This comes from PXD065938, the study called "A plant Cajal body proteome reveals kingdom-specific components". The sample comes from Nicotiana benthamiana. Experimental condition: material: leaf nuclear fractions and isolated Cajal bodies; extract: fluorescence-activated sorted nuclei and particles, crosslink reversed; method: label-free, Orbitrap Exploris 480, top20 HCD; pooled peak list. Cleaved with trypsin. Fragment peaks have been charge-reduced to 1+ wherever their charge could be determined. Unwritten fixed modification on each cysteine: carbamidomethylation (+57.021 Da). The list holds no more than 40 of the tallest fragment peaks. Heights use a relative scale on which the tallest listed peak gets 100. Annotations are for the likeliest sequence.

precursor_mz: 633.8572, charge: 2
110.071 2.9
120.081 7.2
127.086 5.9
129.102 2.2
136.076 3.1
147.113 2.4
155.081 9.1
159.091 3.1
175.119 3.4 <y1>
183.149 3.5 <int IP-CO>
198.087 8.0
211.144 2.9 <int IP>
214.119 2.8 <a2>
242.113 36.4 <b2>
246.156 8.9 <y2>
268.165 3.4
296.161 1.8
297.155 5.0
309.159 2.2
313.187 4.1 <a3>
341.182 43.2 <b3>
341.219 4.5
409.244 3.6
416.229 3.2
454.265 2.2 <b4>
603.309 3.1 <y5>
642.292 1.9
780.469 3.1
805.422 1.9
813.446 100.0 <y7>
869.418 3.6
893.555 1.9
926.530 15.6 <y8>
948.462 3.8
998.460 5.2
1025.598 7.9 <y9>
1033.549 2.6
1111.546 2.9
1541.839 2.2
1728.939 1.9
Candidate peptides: {"(+26.02)-TNVIPIIEDAR": "85%"}
Calculated monoisotopic mass: 1265.6980 Da | Error: +1.5 ppm | Matched intensity: 70% | Bonds covered: 6 of 10 | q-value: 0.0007 | Measured neutral mass: 1265.700 Da